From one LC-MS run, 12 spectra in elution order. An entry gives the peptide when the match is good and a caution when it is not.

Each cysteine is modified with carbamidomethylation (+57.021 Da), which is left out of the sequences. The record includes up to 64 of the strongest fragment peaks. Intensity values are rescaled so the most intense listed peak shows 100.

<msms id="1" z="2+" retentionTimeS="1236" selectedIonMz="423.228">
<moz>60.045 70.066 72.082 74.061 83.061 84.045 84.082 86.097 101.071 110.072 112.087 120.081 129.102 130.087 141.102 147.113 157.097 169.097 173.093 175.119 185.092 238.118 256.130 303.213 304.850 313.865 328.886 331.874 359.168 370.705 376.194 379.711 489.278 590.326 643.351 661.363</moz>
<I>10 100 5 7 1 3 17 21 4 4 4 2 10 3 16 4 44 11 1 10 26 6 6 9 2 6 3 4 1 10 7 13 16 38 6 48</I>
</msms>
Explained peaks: y1 +R = 175.12, y2 +K = 303.21, y4 +GE = 489.28, y5 +T = 590.33, y6 +A = 661.36, y7++ +P = 379.71, b2 +SP = 185.09, b3 +A = 256.13, y6-H2O = 643.35, y7-H2O++ = 370.71, b3-H2O = 238.12, a1 = 60.05, a2 = 157.10, internal-PA-CO = 141.10, internal-PA = 169.10, internal-AT = 173.09, immonium P = 70.07, immonium T = 74.06, immonium E-H2O = 84.05, immonium K-NH3 = 84.08, immonium R-NH3 = 112.09
Leading candidate: SPATGEKR, fair, 65%; or something unlisted, speculative, 35%

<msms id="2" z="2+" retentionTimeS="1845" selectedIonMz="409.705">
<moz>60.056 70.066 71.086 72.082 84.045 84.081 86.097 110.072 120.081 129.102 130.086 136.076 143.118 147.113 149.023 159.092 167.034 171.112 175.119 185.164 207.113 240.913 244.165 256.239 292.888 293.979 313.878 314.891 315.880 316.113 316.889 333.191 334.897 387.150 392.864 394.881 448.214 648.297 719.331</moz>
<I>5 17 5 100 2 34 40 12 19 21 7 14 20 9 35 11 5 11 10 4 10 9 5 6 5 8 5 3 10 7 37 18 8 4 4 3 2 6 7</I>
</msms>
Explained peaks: y1 +R = 175.12, y3 +AS = 333.19, y6 +DAE = 648.30, y7 +A = 719.33, b2 +VA = 171.11, a2 = 143.12, internal-DAE = 316.11, internal-ADAE = 387.15, immonium V = 72.08, immonium E-H2O = 84.05
Leading candidate: VADAEASR, tentative, 45%; or something unlisted, tentative, 55%

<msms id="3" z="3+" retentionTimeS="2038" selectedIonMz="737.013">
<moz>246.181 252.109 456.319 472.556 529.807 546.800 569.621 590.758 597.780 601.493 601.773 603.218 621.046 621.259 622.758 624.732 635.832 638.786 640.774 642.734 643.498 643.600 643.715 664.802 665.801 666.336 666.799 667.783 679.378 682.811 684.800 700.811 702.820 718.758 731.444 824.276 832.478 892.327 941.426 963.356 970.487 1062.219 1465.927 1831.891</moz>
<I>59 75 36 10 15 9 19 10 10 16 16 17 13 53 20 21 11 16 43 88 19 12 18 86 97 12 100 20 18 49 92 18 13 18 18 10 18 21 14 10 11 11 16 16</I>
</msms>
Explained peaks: none made
Leading candidate: none found

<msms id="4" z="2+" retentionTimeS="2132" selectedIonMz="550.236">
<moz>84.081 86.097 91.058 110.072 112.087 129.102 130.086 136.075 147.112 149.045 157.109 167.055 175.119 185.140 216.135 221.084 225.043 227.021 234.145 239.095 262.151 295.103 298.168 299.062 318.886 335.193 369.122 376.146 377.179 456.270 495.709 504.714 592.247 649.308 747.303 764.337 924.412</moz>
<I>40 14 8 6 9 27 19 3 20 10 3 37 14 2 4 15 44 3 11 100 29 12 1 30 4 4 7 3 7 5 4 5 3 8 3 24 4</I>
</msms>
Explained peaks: none made
Leading candidate: no reliable match

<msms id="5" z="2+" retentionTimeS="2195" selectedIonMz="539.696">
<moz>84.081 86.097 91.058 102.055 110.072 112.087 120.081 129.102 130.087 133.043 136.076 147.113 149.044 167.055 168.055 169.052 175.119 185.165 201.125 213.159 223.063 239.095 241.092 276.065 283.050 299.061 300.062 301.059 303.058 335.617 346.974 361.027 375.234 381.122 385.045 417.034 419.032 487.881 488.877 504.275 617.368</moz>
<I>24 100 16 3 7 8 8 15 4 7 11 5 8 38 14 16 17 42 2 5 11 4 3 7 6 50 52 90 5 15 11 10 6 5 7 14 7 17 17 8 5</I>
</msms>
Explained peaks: none made
Leading candidate: unidentified

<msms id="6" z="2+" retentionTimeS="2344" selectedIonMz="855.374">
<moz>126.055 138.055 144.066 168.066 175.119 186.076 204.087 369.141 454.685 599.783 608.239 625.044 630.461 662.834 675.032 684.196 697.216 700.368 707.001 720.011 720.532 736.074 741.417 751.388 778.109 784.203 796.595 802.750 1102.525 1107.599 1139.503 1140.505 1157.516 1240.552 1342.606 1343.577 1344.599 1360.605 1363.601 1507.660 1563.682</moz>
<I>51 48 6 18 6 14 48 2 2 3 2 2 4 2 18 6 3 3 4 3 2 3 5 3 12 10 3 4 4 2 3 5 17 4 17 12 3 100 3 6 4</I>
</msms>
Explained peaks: none made
Leading candidate: no reliable match

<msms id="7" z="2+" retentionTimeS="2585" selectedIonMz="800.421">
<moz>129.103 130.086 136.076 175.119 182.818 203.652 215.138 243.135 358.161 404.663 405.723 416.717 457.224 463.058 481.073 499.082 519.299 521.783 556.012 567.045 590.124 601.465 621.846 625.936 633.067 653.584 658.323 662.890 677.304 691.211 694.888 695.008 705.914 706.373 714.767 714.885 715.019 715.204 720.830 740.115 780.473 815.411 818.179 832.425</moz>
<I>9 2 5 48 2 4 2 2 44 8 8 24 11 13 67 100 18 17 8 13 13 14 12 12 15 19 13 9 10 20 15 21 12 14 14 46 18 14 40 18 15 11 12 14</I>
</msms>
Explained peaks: y1 +R = 175.12, y4 +STR = 519.30, y7 +PTD = 832.43, y7++ = 416.72, y9++ +PI = 521.78, y11++ +VT = 621.85, b2 +IE = 243.14, b3 +D = 358.16, b4 +V = 457.22, y7-NH3 = 815.41, a2 = 215.14
Leading candidate: IEDVTPIPTDSTRR, good, 85%; or something unlisted, speculative, 15%
Modifications: none; Elemental formula: C67H114N20O25; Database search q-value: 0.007

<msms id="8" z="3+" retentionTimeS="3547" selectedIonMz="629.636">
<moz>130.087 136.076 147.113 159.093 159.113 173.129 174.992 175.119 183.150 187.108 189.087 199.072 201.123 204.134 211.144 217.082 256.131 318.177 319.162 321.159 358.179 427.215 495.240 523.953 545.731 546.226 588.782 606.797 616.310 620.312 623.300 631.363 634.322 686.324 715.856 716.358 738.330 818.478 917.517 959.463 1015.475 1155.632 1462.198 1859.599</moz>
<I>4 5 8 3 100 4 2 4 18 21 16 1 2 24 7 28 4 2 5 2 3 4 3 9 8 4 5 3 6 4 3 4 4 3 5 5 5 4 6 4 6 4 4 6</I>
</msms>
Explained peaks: none made
Leading candidate: unassigned

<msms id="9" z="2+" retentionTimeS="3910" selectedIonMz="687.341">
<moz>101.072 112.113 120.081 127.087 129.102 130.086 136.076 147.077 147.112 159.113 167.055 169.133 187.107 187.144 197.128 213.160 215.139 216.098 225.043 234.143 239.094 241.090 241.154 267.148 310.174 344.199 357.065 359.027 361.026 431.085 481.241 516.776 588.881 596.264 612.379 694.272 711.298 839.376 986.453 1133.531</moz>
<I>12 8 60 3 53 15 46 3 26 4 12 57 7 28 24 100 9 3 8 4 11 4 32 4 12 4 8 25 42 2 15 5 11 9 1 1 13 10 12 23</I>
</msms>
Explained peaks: none made
Leading candidate: no confident match

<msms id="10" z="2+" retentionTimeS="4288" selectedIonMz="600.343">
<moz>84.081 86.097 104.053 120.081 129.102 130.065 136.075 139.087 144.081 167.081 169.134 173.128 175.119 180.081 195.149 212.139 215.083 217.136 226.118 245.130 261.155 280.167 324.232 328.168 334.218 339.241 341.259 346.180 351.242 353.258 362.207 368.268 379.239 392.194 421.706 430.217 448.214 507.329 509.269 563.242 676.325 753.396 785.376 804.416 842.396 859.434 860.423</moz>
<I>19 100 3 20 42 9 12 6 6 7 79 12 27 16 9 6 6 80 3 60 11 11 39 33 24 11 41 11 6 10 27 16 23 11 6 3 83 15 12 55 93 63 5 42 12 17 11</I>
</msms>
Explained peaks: none made
Leading candidate: none found

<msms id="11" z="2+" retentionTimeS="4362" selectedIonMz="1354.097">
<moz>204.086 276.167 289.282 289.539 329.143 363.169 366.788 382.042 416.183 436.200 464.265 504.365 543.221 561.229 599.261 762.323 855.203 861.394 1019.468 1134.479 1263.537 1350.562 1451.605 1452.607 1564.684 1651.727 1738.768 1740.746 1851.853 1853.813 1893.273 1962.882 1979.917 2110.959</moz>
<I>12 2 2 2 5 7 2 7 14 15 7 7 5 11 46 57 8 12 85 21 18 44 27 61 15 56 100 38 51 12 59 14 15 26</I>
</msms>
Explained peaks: none made
Leading candidate: no reliable match

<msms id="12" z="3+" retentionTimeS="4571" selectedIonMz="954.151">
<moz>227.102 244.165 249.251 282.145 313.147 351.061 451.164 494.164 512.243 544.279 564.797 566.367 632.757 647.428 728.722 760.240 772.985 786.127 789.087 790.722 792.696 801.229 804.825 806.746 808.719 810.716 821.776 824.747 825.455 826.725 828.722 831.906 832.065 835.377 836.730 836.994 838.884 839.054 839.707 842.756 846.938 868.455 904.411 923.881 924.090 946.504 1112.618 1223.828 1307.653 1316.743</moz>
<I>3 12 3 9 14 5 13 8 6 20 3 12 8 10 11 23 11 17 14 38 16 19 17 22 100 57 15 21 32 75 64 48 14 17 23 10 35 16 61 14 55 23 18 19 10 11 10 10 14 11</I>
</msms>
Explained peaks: none made
Leading candidate: not identified

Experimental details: The sample was sourced from Arabidopsis thaliana. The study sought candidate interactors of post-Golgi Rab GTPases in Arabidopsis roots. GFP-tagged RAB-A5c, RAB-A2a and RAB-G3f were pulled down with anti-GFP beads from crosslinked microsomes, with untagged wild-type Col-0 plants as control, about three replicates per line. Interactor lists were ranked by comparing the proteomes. Experimental condition: strain: Col-0; material: roots; treatment: naphthyl acetic acid; dose: 5 µM; time: 3 days after treatment (17 days growth); medium: 0.3x Murashige and Skoog, 1% sucrose, liquid; extract: anti-GFP co-immunoprecipitation of crosslinked microsomes. Proteins were digested with trypsin. Instrument | Q Exactive.